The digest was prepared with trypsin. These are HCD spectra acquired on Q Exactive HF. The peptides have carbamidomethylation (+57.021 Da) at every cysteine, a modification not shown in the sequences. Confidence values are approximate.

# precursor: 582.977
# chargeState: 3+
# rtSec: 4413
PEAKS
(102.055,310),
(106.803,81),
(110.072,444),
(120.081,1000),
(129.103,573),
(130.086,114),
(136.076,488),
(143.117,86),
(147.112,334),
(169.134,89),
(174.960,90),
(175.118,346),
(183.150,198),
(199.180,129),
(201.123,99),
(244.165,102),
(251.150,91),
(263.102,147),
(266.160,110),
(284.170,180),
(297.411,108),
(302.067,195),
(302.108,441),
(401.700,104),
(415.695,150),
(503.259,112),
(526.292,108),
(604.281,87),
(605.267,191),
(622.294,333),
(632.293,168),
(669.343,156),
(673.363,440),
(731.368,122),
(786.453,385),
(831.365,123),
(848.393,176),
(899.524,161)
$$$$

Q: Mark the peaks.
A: 102.055 is imm(E), 110.072 is imm(H), 120.081 is imm(F), 129.103 is y1-H2O+, 130.086 is y1-NH3+, 147.112 is y1+, 251.150 is internal IH, 266.160 is y2-H2O+, 284.170 is y2+, 415.695 is b7-H2O++, 526.292 is y4+, 604.281 is b5-H2O+, 605.267 is b5-NH3+, 622.294 is b5+, 673.363 is y5+, 786.453 is y6+, 831.365 is b7-NH3+, 848.393 is b7+, 899.524 is y7+

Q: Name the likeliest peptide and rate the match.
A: QIHENPELLFELHK
Probability correct: 99%
Could also be: none found

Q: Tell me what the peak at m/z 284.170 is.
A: The signal at m/z 284.170 corresponds to y2+, namely the last 2 residues (HK), charge 1+.